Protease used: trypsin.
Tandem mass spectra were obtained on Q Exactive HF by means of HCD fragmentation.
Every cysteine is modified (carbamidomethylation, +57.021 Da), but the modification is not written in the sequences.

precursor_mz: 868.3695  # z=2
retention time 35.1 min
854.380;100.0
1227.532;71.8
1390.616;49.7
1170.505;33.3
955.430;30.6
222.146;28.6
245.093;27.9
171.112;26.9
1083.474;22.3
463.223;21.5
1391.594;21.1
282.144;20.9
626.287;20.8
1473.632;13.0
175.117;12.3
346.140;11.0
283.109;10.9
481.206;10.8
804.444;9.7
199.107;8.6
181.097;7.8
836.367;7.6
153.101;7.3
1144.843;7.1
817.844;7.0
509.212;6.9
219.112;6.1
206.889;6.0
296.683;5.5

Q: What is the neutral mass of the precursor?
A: 1734.724 Da [(m/z − 1.00728) × 2].

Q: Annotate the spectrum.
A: 175.117 y1 +R, 463.223 y5, 626.287 y6 +Y, 854.380 y8 +PM, 955.430 y9 +T, 1083.474 y10 +Q, 1170.505 y11 +S, 1227.532 y12 +G, 1390.616 y13 +Y, 817.844 y15^2 +PM[Oxidation], 199.107 b2 +TP, 346.140 b3 +M[Oxidation], 509.212 b4 +Y, 836.367 y8-H2O, 1473.632 y14-CH4SO, 181.097 b2-H2O, 282.144 b3-CH4SO, 171.112 a2, 481.206 a4, 245.093 int(PM[Oxidation])

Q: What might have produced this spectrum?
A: TPM[Oxidation]YGSQTPMYGSGSR (99%)